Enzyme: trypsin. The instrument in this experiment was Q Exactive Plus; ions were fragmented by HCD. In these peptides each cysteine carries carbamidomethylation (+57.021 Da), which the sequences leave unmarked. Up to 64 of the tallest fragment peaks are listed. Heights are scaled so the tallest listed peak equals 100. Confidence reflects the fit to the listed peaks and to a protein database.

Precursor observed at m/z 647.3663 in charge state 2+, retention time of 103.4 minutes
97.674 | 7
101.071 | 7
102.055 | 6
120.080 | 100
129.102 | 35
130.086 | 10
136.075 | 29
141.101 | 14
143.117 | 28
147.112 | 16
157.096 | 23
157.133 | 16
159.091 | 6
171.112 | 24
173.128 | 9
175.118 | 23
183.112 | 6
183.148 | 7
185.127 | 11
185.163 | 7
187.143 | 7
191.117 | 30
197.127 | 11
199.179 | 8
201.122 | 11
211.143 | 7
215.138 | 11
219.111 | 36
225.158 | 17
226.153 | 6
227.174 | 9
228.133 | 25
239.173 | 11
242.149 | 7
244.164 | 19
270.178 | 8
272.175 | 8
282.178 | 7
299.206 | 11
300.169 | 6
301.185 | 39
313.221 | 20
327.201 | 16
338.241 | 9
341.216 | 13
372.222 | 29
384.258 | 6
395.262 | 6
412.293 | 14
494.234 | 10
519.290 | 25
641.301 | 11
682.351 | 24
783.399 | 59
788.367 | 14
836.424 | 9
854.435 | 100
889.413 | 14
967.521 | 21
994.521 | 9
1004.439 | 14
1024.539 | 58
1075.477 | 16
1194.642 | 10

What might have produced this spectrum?
VGLGLATYFAGPK
How sure: 99%

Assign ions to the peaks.
y8	854.435
imm. F	120.080
y7	783.399
y10	1024.539
y3	301.185
int(FA)	219.111
a2	129.102
int(FA-CO)	191.117
y4	372.222
imm. Y	136.075
int(GL-CO)	143.117
int(GLG)	228.133
y5	519.290
int(GL)	171.112
y6	682.351
b2	157.096
y9	967.521
y2	244.164
b4	327.201
y1	147.112
int(LA-CO)	157.133
int(GLGL)	341.216
a4	299.206
int(LA)	185.127
y12	1194.642
y1-NH3	130.086
y8-H2O	836.424
b3	270.178
int(GLA)	242.149
y2-H2O	226.153